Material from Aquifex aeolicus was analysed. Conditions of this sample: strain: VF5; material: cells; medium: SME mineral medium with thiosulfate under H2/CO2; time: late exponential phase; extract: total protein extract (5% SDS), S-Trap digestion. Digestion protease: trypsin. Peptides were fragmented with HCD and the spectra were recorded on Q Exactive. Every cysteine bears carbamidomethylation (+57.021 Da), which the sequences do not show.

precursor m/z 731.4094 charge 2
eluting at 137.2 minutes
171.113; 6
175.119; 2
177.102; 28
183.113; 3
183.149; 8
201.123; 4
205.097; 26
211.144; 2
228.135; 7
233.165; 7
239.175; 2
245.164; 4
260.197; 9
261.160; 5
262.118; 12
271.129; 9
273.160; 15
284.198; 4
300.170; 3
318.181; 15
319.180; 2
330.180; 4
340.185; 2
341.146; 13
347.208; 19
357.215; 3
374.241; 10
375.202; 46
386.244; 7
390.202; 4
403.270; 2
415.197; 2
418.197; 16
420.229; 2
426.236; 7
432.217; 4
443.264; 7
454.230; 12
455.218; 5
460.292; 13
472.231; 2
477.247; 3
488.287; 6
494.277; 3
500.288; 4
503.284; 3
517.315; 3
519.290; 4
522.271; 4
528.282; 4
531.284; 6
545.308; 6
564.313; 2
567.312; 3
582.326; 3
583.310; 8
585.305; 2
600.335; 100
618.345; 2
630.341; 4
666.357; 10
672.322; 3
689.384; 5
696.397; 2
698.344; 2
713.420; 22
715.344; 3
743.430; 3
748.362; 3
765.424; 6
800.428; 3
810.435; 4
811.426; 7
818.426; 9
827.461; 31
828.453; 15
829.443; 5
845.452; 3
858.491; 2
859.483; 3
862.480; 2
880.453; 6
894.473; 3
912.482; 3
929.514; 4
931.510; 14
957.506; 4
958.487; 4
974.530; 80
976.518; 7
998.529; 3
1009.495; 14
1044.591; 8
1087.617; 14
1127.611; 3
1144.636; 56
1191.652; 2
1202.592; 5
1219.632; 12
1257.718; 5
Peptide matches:
1. GFIGIFNLPENIK: confident
Mods: none
Precursor mass error: +1.0 ppm
Bonds covered: 10 of 12
Source protein: Proline--tRNA ligase (proS, O66690)
Protein positions: 331-343
Taxon: Aquifex aeolicus
Order not fixed by the main ion series: G1-F2, I12-K13
Peak assignments: 171.113 internal IG; 177.102 a2; 183.149 internal LP-CO; 205.097 b2; 211.144 internal LP; 228.135 internal NL; 233.165 internal FI-CO; 260.197 y2; 261.160 internal FI; 262.118 internal FN; 284.198 internal IGI; 300.170 b3-H2O; 318.181 b3; 340.185 internal LPE; 341.146 internal PEN; 347.208 a4; 357.215 y6^2; 374.241 y3; 375.202 b4; 454.230 internal NLPE; 460.292 a5; 488.287 b5; 503.284 y4; 564.313 y10-NH3^2; 582.326 y5-H2O; 583.310 y5-NH3; 600.335 y5; 696.397 y6-NH3; 713.420 y6; 810.435 y7-NH3; 827.461 y7; 845.452 b8-NH3; 862.480 b8; 957.506 y8-NH3; 974.530 y8; 1087.617 y9; 1127.611 y10-NH3; 1144.636 y10; 1257.718 y11